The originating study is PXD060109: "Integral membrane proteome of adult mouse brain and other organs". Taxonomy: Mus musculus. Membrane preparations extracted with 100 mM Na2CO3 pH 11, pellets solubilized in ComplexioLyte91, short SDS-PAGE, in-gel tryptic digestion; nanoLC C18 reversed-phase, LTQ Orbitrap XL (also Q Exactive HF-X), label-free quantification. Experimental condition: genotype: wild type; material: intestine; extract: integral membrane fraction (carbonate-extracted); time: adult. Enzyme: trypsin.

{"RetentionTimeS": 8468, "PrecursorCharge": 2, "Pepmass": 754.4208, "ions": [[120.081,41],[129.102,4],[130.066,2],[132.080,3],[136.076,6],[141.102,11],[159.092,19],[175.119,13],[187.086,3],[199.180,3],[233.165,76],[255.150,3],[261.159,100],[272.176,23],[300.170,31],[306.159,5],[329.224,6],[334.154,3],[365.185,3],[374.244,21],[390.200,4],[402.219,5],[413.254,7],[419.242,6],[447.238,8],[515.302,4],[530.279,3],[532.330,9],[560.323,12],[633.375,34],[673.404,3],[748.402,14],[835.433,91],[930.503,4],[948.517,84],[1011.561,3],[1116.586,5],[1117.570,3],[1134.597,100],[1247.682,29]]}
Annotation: y1 = 175.119; y2 = 306.159; y3 = 419.242; y4 = 532.330; y5 = 633.375; y6 = 748.402; y7 = 835.433; y8 = 948.517; y9 = 1134.597; y10 = 1247.682; b2 = 261.159; b3 = 374.244; b4 = 560.323; b5 = 673.404; y3-NH3 = 402.219; y4-NH3 = 515.302; y8-H2O = 930.503; y9-H2O = 1116.586; y9-NH3 = 1117.570; a2 = 233.165; int IW-CO = 272.176; int IW = 300.170; int LIW = 413.254; immonium F = 120.081; immonium W = 159.092
ID: FLIWLSDTLLMR
ID confidence: firm
PTMs: none; Formula: C72H114N16O17S; Mass error: +0.1 ppm; Bonds covered: 10 of 11; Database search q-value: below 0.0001; Protein match: Lysophospholipase D GDPD1 (Gdpd1, Q9CRY7); Position in protein: 250-261; Species: Mus musculus; Measured neutral mass: 1506.827 Da